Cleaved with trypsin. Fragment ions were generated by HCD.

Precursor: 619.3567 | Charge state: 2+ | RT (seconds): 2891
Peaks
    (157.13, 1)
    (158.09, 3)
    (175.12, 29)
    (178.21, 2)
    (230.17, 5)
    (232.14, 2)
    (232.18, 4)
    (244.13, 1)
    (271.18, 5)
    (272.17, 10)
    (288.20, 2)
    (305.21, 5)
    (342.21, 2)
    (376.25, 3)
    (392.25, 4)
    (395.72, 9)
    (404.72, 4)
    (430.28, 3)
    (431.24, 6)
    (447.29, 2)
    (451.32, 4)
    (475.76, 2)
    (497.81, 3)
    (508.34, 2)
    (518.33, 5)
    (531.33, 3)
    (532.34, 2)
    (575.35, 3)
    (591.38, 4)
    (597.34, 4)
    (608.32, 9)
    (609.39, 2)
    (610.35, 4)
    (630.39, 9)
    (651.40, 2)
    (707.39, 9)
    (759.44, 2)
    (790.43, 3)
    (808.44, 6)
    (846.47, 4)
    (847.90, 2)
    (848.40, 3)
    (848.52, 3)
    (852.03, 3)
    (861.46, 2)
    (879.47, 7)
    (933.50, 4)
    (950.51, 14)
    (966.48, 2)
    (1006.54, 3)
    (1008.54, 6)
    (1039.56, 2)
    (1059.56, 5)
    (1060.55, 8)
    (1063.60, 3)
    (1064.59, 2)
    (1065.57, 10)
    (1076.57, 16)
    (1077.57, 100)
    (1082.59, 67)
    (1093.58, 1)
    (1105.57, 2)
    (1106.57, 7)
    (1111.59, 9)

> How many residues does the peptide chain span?
A total of 9 residues.

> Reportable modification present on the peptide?
Yes, specifically a TMTpro tag on the N-terminus.

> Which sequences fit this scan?
(tmtpro)-SSEVTAALR - 99%

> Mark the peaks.
y1-NH3	158.09
y1	175.12
internal-TAA	244.13
y2-NH3	271.18
y2	288.20
cleaved tag	305.21
y3-NH3	342.21
b1	392.25
y4	430.28
y5	531.33
b3	608.32
precursor-H2O²⁺	610.35
y6	630.39
b4	707.39
y7	759.44
b5-H2O	790.43
b5	808.44
y8	846.47
b6-H2O	861.46
b6	879.47
b7	950.51
b8	1063.60

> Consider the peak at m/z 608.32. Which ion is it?
At m/z 608.32: b3, corresponding to the first 3 residues (SSE), charge 1+.

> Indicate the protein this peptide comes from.
Elongation factor 2 (Eef2, P58252), residues 112 to 120.

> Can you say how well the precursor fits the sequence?
The m/z calculates to 619.3572, so the error is -0.8 ppm.